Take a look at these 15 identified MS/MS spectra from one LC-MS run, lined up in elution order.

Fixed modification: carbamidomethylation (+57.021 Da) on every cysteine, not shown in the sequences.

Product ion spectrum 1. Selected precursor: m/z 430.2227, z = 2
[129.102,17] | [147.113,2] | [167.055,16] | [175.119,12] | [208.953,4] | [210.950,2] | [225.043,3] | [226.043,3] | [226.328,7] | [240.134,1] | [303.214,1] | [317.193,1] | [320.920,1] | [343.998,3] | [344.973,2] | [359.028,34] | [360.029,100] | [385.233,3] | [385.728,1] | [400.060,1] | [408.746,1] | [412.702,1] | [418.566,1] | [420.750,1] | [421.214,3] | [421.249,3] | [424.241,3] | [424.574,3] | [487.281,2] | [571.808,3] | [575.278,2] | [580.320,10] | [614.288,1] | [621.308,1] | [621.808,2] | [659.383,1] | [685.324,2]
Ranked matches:
  QREEAAR	0.90
Calculated mass: 858.4308 Da
Precursor mass error: +0.1 ppm
Species: Rattus norvegicus
Precursor neutral mass: 858.431 Da
Residues whose order the peaks leave open: Q1-R2
Identified fragments: 175.12 (y1 +R), 317.19 (y3 +AA), 575.28 (y5 +EE), 614.29 (b5), 685.32 (b6 +A), 421.21 (prec-H2O^2)

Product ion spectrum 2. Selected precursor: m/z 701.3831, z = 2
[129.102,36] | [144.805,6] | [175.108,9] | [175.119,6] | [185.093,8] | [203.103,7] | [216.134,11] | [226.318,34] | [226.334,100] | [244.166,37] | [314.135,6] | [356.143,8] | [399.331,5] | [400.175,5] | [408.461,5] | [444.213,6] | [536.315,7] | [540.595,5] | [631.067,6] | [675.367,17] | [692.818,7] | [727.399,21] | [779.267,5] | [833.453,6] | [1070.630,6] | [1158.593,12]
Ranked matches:
  TTESKKPEEKPK	0.90
Calculated mass: 1400.7511 Da
Precursor mass error: +0.4 ppm
Species: Rattus norvegicus
Precursor neutral mass: 1400.752 Da
Residues whose order the peaks leave open: S4-K6, P7-K10, P11-K12
Identified fragments: 244.17 (y2 +PK), 727.40 (y6), 1070.63 (y9 +SKK), 203.10 (b2 +TT), 675.37 (b6), 1158.59 (b10), 129.10 (y1-H2O), 185.09 (b2-H2O), 314.14 (b3-H2O), 175.11 (a2), 356.14 (internal-PEE)

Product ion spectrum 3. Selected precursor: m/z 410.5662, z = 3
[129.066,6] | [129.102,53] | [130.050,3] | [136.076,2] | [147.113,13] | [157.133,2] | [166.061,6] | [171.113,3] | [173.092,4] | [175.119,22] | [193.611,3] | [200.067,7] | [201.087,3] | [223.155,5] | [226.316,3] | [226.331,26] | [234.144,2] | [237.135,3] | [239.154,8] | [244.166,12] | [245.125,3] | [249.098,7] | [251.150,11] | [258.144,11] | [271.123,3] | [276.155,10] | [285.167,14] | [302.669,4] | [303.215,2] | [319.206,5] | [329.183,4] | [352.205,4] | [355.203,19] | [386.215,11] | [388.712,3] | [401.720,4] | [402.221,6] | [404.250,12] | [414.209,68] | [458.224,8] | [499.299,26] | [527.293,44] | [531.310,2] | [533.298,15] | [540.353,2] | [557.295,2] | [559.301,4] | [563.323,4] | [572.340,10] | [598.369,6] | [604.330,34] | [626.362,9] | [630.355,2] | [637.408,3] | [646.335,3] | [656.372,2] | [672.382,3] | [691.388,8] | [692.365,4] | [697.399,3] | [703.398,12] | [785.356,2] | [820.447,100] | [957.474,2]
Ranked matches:
  RQEIVAEKEK	0.99
Calculated mass: 1228.6776 Da
Precursor mass error: -0.6 ppm
Species: Rattus norvegicus
Precursor neutral mass: 1228.677 Da
Residues whose order the peaks leave open: R1-Q2
Identified fragments: 147.11 (y1 +K), 276.16 (y2 +E), 404.25 (y3 +K), 533.30 (y4 +E), 604.33 (y5 +A), 302.67 (y5^2), 703.40 (y6 +V), 352.21 (y6^2), 285.17 (b2 +RQ), 414.21 (b3 +E), 527.29 (b4 +I), 626.36 (b5 +V), 697.40 (b6 +A), 129.10 (y1-H2O), 258.14 (y2-H2O), 386.22 (a3), 499.30 (a4), 598.37 (a5), 329.18 (internal-AEK), 458.22 (internal-AEKE)

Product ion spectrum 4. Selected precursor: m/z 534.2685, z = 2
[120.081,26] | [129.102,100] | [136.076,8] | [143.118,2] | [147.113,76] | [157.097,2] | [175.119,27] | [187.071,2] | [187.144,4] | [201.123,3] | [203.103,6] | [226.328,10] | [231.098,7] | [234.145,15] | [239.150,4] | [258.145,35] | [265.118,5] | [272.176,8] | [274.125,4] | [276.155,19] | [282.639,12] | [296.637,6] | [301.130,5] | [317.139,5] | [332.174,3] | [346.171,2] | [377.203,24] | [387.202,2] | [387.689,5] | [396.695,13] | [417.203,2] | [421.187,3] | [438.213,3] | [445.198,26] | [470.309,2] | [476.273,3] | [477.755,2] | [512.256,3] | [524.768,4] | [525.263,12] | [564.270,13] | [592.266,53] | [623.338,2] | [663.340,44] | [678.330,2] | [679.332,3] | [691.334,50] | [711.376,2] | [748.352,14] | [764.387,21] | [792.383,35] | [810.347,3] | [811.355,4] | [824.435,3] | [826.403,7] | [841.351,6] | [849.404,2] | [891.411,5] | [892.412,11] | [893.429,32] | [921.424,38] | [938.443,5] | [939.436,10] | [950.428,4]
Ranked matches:
  RCQFVTEK	0.99
Calculated mass: 1066.5230 Da
Precursor mass error: -0.5 ppm
Species: Rattus norvegicus
Precursor neutral mass: 1066.522 Da
Residues whose order the peaks leave open: R1-C2
Identified fragments: 147.11 (y1 +K), 276.16 (y2 +E), 377.20 (y3 +T), 476.27 (y4 +V), 623.34 (y5 +F), 317.14 (b2 +RC), 445.20 (b3 +Q), 592.27 (b4 +F), 296.64 (b4^2), 691.33 (b5 +V), 346.17 (b5^2), 792.38 (b6 +T), 396.70 (b6^2), 921.42 (b7 +E), 129.10 (y1-H2O), 258.15 (y2-H2O), 387.69 (b6-H2O^2), 417.20 (a3), 564.27 (a4), 663.34 (a5), 764.39 (a6), 893.43 (a7), 525.26 (prec-H2O^2), 201.12 (internal-VT), 203.10 (internal-TE-CO), 231.10 (internal-TE), 120.08 (imm. F)

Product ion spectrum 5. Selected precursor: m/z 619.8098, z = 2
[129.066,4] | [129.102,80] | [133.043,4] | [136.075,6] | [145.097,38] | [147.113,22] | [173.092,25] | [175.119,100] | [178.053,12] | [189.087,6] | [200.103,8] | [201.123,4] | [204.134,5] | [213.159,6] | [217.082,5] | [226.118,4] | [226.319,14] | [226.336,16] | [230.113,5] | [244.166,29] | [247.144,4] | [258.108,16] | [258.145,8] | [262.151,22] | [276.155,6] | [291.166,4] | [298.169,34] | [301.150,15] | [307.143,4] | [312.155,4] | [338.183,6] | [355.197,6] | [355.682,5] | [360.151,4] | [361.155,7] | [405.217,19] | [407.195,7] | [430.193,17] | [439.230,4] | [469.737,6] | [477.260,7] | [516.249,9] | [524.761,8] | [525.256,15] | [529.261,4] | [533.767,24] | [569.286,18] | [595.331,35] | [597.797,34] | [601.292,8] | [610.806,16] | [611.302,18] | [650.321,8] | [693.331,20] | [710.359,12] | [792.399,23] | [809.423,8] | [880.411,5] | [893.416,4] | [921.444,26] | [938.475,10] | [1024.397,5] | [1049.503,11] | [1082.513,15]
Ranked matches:
  TAQEVDTYRR	0.99
Calculated mass: 1237.6051 Da
Precursor mass error: -0.1 ppm
Species: Rattus norvegicus
Precursor neutral mass: 1237.605 Da
Residues whose order the peaks leave open: T7-R9
Identified fragments: 175.12 (y1 +R), 595.33 (y4 +TYR), 710.36 (y5 +D), 355.68 (y5^2), 809.42 (y6 +V), 405.22 (y6^2), 938.48 (y7 +E), 469.74 (y7^2), 533.77 (y8^2 +Q), 569.29 (y9^2 +A), 173.09 (b2 +TA), 301.15 (b3 +Q), 430.19 (b4 +E), 529.26 (b5 +V), 477.26 (y3-NH3), 693.33 (y5-NH3), 792.40 (y6-NH3), 921.44 (y7-NH3), 1049.50 (y8-NH3), 524.76 (y8-H2O^2), 525.26 (y8-NH3^2), 145.10 (a2), 610.81 (prec-H2O^2), 611.30 (prec-NH3^2), 189.09 (internal-DT-CO), 200.10 (internal-AQ), 217.08 (internal-DT), 230.11 (internal-QE-CO), 258.11 (internal-QE), 136.08 (imm. Y)

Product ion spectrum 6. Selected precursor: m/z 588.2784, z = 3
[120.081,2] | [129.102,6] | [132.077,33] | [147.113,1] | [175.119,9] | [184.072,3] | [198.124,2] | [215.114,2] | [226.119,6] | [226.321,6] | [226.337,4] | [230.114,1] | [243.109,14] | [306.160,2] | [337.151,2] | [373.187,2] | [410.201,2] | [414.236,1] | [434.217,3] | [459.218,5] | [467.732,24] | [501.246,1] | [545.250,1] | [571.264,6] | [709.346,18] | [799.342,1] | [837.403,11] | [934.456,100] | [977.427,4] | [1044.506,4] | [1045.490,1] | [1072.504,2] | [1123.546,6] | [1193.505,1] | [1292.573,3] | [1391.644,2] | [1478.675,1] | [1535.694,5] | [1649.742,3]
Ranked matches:
  LNGSVVTDGEREDSER	0.90
Calculated mass: 1761.8129 Da
Precursor mass error: +0.2 ppm
Species: Rattus norvegicus
Precursor neutral mass: 1761.813 Da
Residues whose order the peaks leave open: T7-D8, G9-E15
Identified fragments: 175.12 (y1 +R), 977.43 (y8), 1193.51 (y10 +TD), 1292.57 (y11 +V), 1391.64 (y12 +V), 1478.68 (y13 +S), 1535.69 (y14 +G), 1649.74 (y15 +N), 373.19 (y3-H2O)
Further peaks fit a co-eluting peptide: NQPQFQQMR, 2+, precursor 588.78. Ions: 243.11 (b2), 306.16 (y2), 434.22 (y3), 709.35 (y5), 837.40 (y6), 934.46 (y7)

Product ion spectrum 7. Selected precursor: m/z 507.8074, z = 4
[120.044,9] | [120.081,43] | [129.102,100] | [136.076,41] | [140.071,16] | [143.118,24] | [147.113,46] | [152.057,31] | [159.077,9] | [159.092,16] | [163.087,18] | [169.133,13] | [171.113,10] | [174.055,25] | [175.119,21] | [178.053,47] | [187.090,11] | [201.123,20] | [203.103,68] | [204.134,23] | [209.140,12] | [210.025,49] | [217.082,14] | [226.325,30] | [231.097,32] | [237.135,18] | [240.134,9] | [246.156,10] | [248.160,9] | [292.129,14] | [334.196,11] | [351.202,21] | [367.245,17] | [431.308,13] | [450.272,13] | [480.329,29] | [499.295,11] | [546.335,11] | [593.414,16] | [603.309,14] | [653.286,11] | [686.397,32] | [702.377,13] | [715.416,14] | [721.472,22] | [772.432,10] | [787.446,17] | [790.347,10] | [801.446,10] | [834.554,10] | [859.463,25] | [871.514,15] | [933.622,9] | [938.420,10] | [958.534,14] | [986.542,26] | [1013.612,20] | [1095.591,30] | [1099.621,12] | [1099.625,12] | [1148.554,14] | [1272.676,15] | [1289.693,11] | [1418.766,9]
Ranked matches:
  RPLILQLVHVSPEDKRK	0.99
Calculated mass: 2027.2004 Da
Precursor mass error: +0.1 ppm
Species: Rattus norvegicus
Precursor neutral mass: 2027.200 Da
Residues whose order the peaks leave open: R1-L3, P12-E13, K15-R16
Identified fragments: 147.11 (y1 +K), 431.31 (y3 +KR), 546.34 (y4 +D), 772.43 (y6 +PE), 859.46 (y7 +S), 958.53 (y8 +V), 1095.59 (y9 +H), 367.25 (b3 +RPL), 480.33 (b4 +I), 593.41 (b5 +L), 721.47 (b6 +Q), 834.55 (b7 +L), 933.62 (b8 +V), 129.10 (y1-H2O), 1418.77 (y12-NH3), 237.14 (b2-NH3), 175.12 (b3-H2O^2)

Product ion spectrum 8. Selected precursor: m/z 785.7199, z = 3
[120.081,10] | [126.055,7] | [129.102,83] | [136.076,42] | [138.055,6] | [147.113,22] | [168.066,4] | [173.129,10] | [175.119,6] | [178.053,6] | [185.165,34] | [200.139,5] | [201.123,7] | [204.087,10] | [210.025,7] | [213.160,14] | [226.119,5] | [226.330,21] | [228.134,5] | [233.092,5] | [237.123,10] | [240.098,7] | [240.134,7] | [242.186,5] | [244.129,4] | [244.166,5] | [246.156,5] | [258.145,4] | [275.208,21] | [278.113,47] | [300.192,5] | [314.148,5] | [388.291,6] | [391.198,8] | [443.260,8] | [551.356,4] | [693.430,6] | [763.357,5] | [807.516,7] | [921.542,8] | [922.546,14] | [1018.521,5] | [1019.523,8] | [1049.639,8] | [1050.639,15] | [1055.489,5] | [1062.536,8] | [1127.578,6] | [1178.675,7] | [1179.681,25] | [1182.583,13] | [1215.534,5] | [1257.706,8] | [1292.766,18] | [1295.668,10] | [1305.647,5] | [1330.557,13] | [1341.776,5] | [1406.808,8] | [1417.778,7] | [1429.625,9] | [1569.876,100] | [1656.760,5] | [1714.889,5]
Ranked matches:
  LVSLSAQNLVDCSTEEKYGNK	0.90
Calculated mass: 2354.1424 Da
Precursor mass error: -1.9 ppm
Species: Rattus norvegicus
Precursor neutral mass: 2354.138 Da
Residues whose order the peaks leave open: L1-V2, L4-Q7, N8-L9, C12-N20
Identified fragments: 147.11 (y1 +K), 1215.53 (y10), 1330.56 (y11 +D), 1429.63 (y12 +V), 1656.76 (y14 +NL), 213.16 (b2 +LV), 300.19 (b3 +S), 129.10 (y1-H2O), 244.13 (y2-NH3), 185.17 (a2), 314.15 (internal-AQN), 136.08 (imm. Y)

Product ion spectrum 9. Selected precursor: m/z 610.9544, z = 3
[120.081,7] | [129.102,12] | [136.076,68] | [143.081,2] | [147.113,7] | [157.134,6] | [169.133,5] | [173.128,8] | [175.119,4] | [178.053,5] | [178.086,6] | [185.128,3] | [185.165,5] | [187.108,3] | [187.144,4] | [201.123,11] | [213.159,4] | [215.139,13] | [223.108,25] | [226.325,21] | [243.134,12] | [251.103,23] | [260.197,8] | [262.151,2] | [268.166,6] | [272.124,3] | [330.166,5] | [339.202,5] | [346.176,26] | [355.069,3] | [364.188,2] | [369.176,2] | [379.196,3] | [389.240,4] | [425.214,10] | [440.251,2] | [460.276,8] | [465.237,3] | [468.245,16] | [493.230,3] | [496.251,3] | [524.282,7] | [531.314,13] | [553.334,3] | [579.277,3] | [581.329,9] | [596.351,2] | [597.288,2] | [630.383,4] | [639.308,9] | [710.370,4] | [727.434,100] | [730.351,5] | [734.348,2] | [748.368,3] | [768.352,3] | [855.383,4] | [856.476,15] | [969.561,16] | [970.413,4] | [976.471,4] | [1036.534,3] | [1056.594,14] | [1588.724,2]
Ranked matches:
  ELDRFSLDSEDVYSR	0.99
Calculated mass: 1829.8432 Da
Precursor mass error: -1.0 ppm
Precursor neutral mass: 1829.841 Da
Residues whose order the peaks leave open: E1-L2, D3-S6
Identified fragments: 175.12 (y1 +R), 262.15 (y2 +S), 425.21 (y3 +Y), 524.28 (y4 +V), 639.31 (y5 +D), 768.35 (y6 +E), 855.38 (y7 +S), 970.41 (y8 +D), 1588.72 (y13), 243.13 (b2 +EL), 748.37 (b6), 976.47 (b8 +LD), 496.25 (b4-H2O), 730.35 (b6-H2O), 215.14 (a2), 330.17 (a3), 120.08 (imm. F), 136.08 (imm. Y)
Further peaks fit a co-eluting peptide: YSLEPVAAELK, 2+, precursor 610.33. Ions: 147.11 (y1), 251.10 (b2), 260.20 (y2), 364.19 (b3), 389.24 (y3), 460.28 (y4), 493.23 (b4), 531.31 (y5), 630.38 (y6), 727.43 (y7), 856.48 (y8), 969.56 (y9), 1056.59 (y10)

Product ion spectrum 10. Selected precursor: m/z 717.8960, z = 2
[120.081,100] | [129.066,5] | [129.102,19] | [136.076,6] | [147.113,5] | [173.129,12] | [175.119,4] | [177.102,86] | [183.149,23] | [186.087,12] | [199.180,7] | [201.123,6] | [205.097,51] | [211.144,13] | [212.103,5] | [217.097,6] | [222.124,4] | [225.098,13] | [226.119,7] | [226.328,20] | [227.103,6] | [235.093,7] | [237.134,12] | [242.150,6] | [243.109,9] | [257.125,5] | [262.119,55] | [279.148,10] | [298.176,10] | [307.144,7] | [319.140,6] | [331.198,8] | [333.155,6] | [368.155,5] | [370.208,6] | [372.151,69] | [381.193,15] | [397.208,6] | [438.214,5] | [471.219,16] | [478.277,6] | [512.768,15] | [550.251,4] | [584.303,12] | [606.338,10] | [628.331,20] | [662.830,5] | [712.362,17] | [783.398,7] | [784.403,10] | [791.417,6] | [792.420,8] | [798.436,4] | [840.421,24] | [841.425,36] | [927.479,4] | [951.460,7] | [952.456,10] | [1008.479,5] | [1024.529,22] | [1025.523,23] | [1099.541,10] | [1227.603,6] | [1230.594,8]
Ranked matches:
  SLPLPEGLPAEPSK	0.90
Calculated mass: 1433.7766 Da
Precursor mass error: +0.6 ppm
Precursor neutral mass: 1433.777 Da
Residues whose order the peaks leave open: S1-L2, G7-L8, P9-E11, P12-S13
Identified fragments: 147.11 (y1 +K), 331.20 (y3 +PS), 628.33 (y6 +PAE), 798.44 (y8 +GL), 927.48 (y9 +E), 1024.53 (y10 +P), 512.77 (y10^2), 201.12 (b2 +SL), 298.18 (b3 +P), 129.10 (y1-H2O), 173.13 (a2)
Further peaks fit a co-eluting peptide: GFGFGQGAGALVHSE, 2+, precursor 717.34. Ions: 205.10 (b2), 235.09 (y2), 262.12 (b3), 372.15 (y3), 471.22 (y4), 584.30 (y5), 712.36 (y7), 783.40 (y8), 840.42 (y9)

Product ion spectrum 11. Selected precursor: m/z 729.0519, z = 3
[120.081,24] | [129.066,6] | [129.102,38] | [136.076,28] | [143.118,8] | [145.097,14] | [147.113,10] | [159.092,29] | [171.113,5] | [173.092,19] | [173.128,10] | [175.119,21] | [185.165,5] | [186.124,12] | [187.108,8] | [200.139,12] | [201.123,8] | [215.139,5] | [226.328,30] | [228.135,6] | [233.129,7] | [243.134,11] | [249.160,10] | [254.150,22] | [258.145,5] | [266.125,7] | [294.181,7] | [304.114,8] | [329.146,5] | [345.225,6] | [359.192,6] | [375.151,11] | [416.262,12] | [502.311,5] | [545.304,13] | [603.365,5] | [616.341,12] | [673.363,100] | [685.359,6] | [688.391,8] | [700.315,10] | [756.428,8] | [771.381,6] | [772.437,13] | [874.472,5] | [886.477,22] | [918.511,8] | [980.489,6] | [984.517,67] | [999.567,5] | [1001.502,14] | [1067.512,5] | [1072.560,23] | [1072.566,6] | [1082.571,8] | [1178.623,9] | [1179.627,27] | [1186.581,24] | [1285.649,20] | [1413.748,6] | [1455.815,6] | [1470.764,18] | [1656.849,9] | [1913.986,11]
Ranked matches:
  ATVSGLWGKVNADNVGAEALGR	0.99
Calculated mass: 2184.1287 Da
Precursor mass error: +2.4 ppm
Species: Rattus norvegicus
Precursor neutral mass: 2184.134 Da
Residues whose order the peaks leave open: A1-T2, G5-L6, N11-A12, L20-G21
Identified fragments: 175.12 (y1 +R), 345.23 (y3 +LG), 416.26 (y4 +A), 545.30 (y5 +E), 616.34 (y6 +A), 673.36 (y7 +G), 772.44 (y8 +V), 886.48 (y9 +N), 1001.50 (y10 +D), 1186.58 (y12 +NA), 1285.65 (y13 +V), 1413.75 (y14 +K), 1470.76 (y15 +G), 1656.85 (y16 +W), 1913.99 (y19 +SGL), 173.09 (b2 +AT), 359.19 (b4 +VS), 999.57 (b10), 254.15 (b3-H2O), 145.10 (a2), 129.07 (internal-GA), 143.12 (internal-GL-CO), 171.11 (internal-GL), 173.13 (internal-TV-CO), 186.12 (internal-GK), 187.11 (internal-VS), 201.12 (internal-TV), 228.14 (internal-VGA), 258.15 (internal-SGL), 329.15 (internal-DNV), 159.09 (imm. W)

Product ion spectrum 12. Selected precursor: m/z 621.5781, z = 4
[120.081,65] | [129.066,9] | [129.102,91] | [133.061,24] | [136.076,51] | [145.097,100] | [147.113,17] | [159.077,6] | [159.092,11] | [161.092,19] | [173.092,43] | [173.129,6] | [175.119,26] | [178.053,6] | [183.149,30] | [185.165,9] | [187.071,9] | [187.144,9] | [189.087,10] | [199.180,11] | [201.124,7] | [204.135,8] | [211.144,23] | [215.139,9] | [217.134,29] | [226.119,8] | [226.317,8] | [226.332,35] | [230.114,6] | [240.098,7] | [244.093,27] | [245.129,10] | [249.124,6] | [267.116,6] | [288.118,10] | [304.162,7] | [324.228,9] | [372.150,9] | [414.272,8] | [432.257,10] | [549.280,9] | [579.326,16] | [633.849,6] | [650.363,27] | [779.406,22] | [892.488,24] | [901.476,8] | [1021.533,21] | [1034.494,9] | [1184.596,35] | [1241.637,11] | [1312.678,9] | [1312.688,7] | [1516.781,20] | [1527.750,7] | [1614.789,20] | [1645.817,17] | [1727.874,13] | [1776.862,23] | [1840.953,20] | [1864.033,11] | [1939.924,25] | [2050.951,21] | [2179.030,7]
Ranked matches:
  TSPFPILLSFENHVDSPKQQAK	0.90
Calculated mass: 2482.2856 Da
Precursor mass error: -0.9 ppm
Species: Rattus norvegicus
Precursor neutral mass: 2482.283 Da
Residues whose order the peaks leave open: T1-S2, P3-I6, F10-V14, D15-A21
Identified fragments: 147.11 (y1 +K), 901.48 (y8), 1527.75 (y13), 1614.79 (y14 +S), 1727.87 (y15 +L), 1840.95 (y16 +L), 189.09 (b2 +TS), 129.10 (y1-H2O), 201.12 (y2-NH3), 161.09 (a2), 120.08 (imm. F)
Further peaks fit a co-eluting peptide: TADQQYMEGFKYELEAFKER, 4+, precursor 621.54. Ions: 173.09 (b2), 175.12 (y1), 288.12 (b3), 304.16 (y2), 432.26 (y3), 579.33 (y4), 650.36 (y5), 779.41 (y6), 892.49 (y7), 1021.53 (y8), 1184.60 (y9), 1312.69 (y10), 1516.78 (y12), 1645.82 (y13), 1776.86 (y14), 1939.92 (y15)

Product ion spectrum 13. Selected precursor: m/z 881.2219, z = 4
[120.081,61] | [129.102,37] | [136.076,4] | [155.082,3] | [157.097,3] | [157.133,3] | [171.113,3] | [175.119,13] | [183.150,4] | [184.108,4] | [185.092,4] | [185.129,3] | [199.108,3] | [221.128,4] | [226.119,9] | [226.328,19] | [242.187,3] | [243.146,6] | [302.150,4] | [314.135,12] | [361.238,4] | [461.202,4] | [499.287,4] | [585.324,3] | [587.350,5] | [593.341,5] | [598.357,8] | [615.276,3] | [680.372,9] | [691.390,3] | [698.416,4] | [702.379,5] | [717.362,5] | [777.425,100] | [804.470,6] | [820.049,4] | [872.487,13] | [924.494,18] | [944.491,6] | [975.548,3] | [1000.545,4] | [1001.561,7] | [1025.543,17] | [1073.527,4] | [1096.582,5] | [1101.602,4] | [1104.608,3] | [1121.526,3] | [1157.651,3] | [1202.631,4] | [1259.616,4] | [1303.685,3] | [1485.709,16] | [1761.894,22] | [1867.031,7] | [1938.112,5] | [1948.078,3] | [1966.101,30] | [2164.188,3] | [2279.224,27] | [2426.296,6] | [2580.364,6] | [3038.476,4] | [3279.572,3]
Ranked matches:
  LKDEVLKETVTQRPGATVPTDFATFPSSAFLR	0.90
Calculated mass: 3520.8566 Da
Precursor mass error: +0.5 ppm
Precursor neutral mass: 3520.858 Da
Residues whose order the peaks leave open: L1-K2, D3-V5, L6-T17, P19-T20, S28-L31
Identified fragments: 175.12 (y1 +R), 593.34 (y5), 680.37 (y6 +S), 777.43 (y7 +P), 924.49 (y8 +F), 1025.54 (y9 +T), 1096.58 (y10 +A), 242.19 (b2 +LK), 585.32 (b5 +DEV), 1867.03 (b17), 1966.10 (b18 +V), 2164.19 (b20 +PT), 2279.22 (b21 +D), 2426.30 (b22 +F), 1948.08 (b18-H2O), 2580.36 (b24-H2O), 1938.11 (a18), 155.08 (internal-PG), 157.10 (internal-PS-CO), 171.11 (internal-PT-CO), 185.09 (internal-PS), 199.11 (internal-PT), 226.12 (internal-PGA), 314.14 (internal-PTD), 461.20 (internal-PTDF), 120.08 (imm. F)

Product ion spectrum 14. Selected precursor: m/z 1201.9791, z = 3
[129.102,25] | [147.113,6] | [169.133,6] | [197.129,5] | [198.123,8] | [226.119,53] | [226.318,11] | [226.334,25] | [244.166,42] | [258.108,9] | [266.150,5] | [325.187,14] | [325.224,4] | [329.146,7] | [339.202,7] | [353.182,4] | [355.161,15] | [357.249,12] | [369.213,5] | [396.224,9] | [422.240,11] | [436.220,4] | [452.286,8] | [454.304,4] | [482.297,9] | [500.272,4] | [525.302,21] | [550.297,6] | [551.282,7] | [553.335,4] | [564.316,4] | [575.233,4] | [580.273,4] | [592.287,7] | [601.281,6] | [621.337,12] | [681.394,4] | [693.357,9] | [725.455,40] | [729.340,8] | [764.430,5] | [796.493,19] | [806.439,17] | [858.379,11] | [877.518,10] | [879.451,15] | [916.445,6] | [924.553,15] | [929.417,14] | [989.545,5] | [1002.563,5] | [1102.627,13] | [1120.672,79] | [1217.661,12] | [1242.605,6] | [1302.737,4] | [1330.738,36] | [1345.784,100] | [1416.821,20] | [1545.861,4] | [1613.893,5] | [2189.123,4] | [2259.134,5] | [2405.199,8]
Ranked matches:
  EAKPVPQEPQILPSVSTEQEAPQPVQAPASLLPK	0.90
Calculated mass: 3602.9196 Da
Precursor mass error: -1.1 ppm
Species: Rattus norvegicus
Precursor neutral mass: 3602.915 Da
Residues whose order the peaks leave open: E1-V5, P6-E8, P9-I11, P13-V15, S16-Q19, P22-Q23, P24-V25, P28-L31
Identified fragments: 147.11 (y1 +K), 244.17 (y2 +P), 357.25 (y3 +L), 725.46 (y7), 796.49 (y8 +A), 924.55 (y9 +Q), 1120.67 (y11 +PV), 1345.78 (y13 +PQ), 1416.82 (y14 +A), 1545.86 (y15 +E), 525.30 (b5), 879.45 (b8 +PQE), 1217.66 (b11 +PQI), 1330.74 (b12 +L), 1613.89 (b15 +PSV), 2259.13 (b21), 129.10 (y1-H2O), 764.43 (y15-H2O^2), 1302.74 (a12), 169.13 (internal-PV-CO), 197.13 (internal-PV), 198.12 (internal-PQ-CO), 226.12 (internal-PQ), 258.11 (internal-QE), 325.19 (internal-VPQ), 325.22 (internal-KPV), 329.15 (internal-QEA), 339.20 (internal-PQI), 355.16 (internal-PQE), 369.21 (internal-PASL), 396.22 (internal-PVQA), 422.24 (internal-PVPQ), 452.29 (internal-PQIL), 482.30 (internal-PASLL), 550.30 (internal-PQPVQ), 551.28 (internal-PVPQE), 564.32 (internal-PVQAPA), 580.27 (internal-PQEPQ), 601.28 (internal-PSVSTE), 621.34 (internal-PQPVQA), 693.36 (internal-PQEPQI)

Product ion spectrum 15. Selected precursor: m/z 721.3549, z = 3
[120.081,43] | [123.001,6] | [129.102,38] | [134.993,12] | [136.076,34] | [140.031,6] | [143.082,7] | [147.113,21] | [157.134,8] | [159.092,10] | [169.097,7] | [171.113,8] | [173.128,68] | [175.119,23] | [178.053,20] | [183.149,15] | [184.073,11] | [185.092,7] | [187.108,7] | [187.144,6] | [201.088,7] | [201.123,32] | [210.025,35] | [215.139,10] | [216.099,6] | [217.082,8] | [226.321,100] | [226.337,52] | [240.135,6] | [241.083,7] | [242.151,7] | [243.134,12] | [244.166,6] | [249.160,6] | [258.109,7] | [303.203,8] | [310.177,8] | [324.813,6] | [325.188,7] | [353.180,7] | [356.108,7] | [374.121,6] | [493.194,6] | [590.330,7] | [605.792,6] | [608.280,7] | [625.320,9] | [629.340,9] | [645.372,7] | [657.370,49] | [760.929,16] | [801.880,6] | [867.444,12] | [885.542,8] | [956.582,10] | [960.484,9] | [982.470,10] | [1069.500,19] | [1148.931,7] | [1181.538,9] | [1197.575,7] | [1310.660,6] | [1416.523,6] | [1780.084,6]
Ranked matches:
  SLSTYSAAALQSDLEDSLYK	0.90
Calculated mass: 2161.0427 Da
Precursor mass error: +0.1 ppm
Precursor neutral mass: 2161.043 Da
Residues whose order the peaks leave open: S1-L2, S3-A9, L14-E15, D16-L18
Identified fragments: 147.11 (y1 +K), 310.18 (y2 +Y), 625.32 (y5 +DSL), 867.44 (y7 +LE), 982.47 (y8 +D), 1069.50 (y9 +S), 1197.58 (y10 +Q), 1310.66 (y11 +L), 201.12 (b2 +SL), 129.10 (y1-H2O), 173.13 (a2), 136.08 (imm. Y)

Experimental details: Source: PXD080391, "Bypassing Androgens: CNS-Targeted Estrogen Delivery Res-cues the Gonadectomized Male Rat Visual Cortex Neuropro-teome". The sample derives from Rattus norvegicus. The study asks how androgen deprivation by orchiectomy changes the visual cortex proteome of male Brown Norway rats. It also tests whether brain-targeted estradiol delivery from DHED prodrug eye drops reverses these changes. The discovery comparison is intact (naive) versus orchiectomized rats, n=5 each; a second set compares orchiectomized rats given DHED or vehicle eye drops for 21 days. The sample: strain: Brown Norway; material: visual cortex. Proteins were digested with trypsin. Measured on Orbitrap Exploris 480.